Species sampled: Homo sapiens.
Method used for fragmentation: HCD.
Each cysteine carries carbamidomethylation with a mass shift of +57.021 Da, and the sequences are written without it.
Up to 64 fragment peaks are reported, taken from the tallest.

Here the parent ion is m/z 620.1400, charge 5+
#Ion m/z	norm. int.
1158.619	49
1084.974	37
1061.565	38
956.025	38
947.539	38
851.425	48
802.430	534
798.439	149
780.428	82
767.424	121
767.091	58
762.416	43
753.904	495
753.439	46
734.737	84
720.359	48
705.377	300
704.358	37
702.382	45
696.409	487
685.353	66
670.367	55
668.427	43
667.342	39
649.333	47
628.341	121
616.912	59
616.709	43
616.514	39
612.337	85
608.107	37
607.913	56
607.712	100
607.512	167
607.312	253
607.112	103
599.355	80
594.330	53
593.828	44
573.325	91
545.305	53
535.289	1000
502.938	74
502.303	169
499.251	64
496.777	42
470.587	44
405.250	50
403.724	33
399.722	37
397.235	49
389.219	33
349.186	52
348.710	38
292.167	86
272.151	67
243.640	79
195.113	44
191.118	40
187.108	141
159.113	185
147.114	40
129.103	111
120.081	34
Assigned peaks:
147.114 → y1
704.358 → y6
851.425 → y7
1061.565 → y9
1158.619 → y10
705.377 → y13^2+
470.587 → y13^3+
753.904 → y14^2+
502.938 → y14^3+
802.430 → y15^2+
535.289 → y15^3+
956.025 → y18^2+
702.382 → y20^3+
734.737 → y21^3+
767.091 → y22^3+
187.108 → b2
685.353 → b8
798.439 → b9
129.103 → y1-H2O
667.342 → b8-H2O
780.428 → b9-H2O
159.113 → a2
195.113 → internal PP
292.167 → internal PPP
349.186 → internal PPPG
389.219 → internal PPPP
405.250 → internal LPPP
502.303 → internal PPPPL
599.355 → internal PPPPPL
120.081 → imm(F)
767.424 → y22^3+ iso1
Sequences that fit:
1. SVLSSGPGLPPPPPPLPPPGPPPLFENEGKK, probability 90%
Elemental formula: C146H226N34O40; Precursor mass error: -1.9 ppm; Share of listed intensity explained: 63%; Protein: Adenylyl cyclase-associated protein 2 (CAP2, P40123); Protein positions: 223-253; Measured neutral mass: 3095.664 Da; Residues whose order the peaks leave open: S1-V2, L3-G8, P14-L16, P19-P21, P23-L24, E26-K30